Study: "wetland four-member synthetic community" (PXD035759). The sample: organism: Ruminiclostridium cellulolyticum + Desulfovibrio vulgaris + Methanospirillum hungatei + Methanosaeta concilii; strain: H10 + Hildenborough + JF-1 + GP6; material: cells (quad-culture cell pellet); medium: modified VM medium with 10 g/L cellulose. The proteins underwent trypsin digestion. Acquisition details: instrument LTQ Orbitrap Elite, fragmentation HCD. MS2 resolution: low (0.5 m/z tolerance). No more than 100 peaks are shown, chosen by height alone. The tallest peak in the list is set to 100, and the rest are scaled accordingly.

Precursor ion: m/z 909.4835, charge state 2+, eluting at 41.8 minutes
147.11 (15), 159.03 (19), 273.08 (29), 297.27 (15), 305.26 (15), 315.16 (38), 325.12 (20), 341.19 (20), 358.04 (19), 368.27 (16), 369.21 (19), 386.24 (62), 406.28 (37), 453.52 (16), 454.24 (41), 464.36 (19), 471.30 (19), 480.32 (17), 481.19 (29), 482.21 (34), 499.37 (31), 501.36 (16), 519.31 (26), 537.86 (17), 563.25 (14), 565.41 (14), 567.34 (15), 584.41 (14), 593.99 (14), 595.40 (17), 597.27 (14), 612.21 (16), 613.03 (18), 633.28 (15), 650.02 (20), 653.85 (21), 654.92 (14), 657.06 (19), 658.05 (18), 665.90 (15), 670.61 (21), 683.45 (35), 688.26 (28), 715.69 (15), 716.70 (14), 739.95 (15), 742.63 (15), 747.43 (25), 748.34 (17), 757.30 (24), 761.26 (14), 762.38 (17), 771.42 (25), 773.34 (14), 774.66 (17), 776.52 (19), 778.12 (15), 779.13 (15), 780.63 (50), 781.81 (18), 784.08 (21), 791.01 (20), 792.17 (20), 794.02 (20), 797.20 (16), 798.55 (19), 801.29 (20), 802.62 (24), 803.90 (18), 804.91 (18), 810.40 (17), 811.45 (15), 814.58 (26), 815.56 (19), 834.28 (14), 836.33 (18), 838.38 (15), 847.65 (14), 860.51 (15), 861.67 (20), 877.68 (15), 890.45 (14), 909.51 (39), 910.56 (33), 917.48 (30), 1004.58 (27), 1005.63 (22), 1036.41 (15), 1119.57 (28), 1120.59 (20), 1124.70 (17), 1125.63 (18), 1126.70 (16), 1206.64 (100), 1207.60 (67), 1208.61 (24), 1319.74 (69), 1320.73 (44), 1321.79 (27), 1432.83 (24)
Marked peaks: 147.11 [y1+ +K], 305.26 [y3+ +AS], 406.28 [y4+ +T], 519.31 [y5+ +I], 633.28 [y6+ +N], 747.43 [y7+ +N], 860.51 [y8+ +L], 917.48 [y9+ +G], 1004.58 [y10+ +S], 1119.57 [y11+ +D], 1206.64 [y12+ +S], 1319.74 [y13+ +L], 1432.83 [y14+ +L], 315.16 [b3+ +LSN], 386.24 [b4+ +A], 499.37 [b5+ +L], 814.58 [b8+ +LSD], 501.36 [y5-H2O+], 297.27 [b3-H2O+], 368.27 [b4-H2O+], 369.21 [b4-NH3+], 482.21 [b5-NH3+], 595.40 [b6-NH3+], 471.30 [a5+], 584.41 [a6+], 1005.63 [y10+ iso1], 1120.59 [y11+ iso1], 1207.60 [y12+ iso1], 1320.73 [y13+ iso1]
Call: LSNALLSDSGLNNITASK
Confidence in the match: 99%
Theoretical neutral mass: 1816.9531 Da
Precursor error: -0.3 ppm
Explained intensity: 39%
Bonds covered: 14 of 17
Organism: Ruminiclostridium cellulolyticum
Order not shown by the fragments: L1-N3, A16-S17